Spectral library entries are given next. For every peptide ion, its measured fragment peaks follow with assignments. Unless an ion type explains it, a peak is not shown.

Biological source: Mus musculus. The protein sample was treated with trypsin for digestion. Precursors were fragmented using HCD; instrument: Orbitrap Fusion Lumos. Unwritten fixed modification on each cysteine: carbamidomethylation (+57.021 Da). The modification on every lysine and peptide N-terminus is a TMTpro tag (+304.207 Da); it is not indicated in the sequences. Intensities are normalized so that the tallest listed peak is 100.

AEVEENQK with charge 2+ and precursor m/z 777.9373
<peaks>
305.215, 62 intact tag
348.257, 24 a1
376.252, 60 b1
451.321, 83 y1
477.300, 14 a2
505.294, 100 b2
562.355, 16 y2-NH3
579.380, 36 y2
604.366, 53 b3
676.399, 12 y3-NH3
693.422, 67 y3
733.407, 59 b4
769.416, 17 prec-NH3 2+
822.467, 31 y4
862.454, 51 b5
951.508, 53 y5
976.493, 41 b6
1050.575, 29 y6
1104.550, 44 b7
1179.625, 15 y7
</peaks>
Chance of being right: 0.99

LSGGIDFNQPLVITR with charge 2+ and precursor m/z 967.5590
<peaks>
120.080, 14 imm F
175.119, 41 y1
183.149, 10 int(PL-CO)
211.144, 17 int(PL)
276.167, 20 y2
305.214, 46 intact tag
310.213, 13 int(PLV)
389.250, 13 y3
390.303, 40 a1
418.298, 68 b1
488.318, 11 y4
505.330, 24 b2
562.353, 10 b3
619.375, 17 b4
698.456, 30 y6
732.456, 16 b5
847.485, 46 b6
940.558, 16 y8
959.048, 10 prec-NH3 2+
1087.627, 74 y9
1088.628, 100 y9 M+1
1108.594, 10 b8
1109.602, 11 b8 M+1
1202.660, 10 y10
1203.656, 15 y10 M+1
1236.658, 15 b9
1237.656, 22 b9 M+1
1516.820, 12 y14
</peaks>
Chance of being right: 0.99

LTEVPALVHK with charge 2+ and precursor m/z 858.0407
<peaks>
110.071, 11 imm H
282.181, 9 int(PAL)
305.214, 32 intact tag
381.250, 7 int(VPAL)
390.304, 15 a1
418.299, 41 b1
451.320, 67 y1
518.309, 12 int(PALVH)
519.346, 21 b2
588.379, 100 y2
620.392, 16 a3
630.378, 7 b3-H2O
648.390, 87 b3
687.448, 23 y3
719.461, 17 a4
747.457, 94 b4
800.531, 12 y4
871.566, 6 y5
915.550, 20 b6
968.623, 99 y6
1028.631, 28 b7
1067.693, 12 y7
1127.701, 26 b8
1297.781, 17 y9
</peaks>
Chance of being right: 0.99

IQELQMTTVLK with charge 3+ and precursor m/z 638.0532
<peaks>
101.071, 8 imm Q
104.053, 10 imm M
242.150, 12 int(LQ)
305.215, 9 intact tag
418.299, 18 b1
451.320, 68 y1
546.358, 20 b2
564.405, 100 y2
647.407, 5 a3
663.473, 21 y3
675.400, 98 b3
764.521, 16 y4
788.485, 44 b4
865.565, 9 y5
916.543, 59 b5
1047.588, 11 b6
</peaks>
Chance of being right: 0.99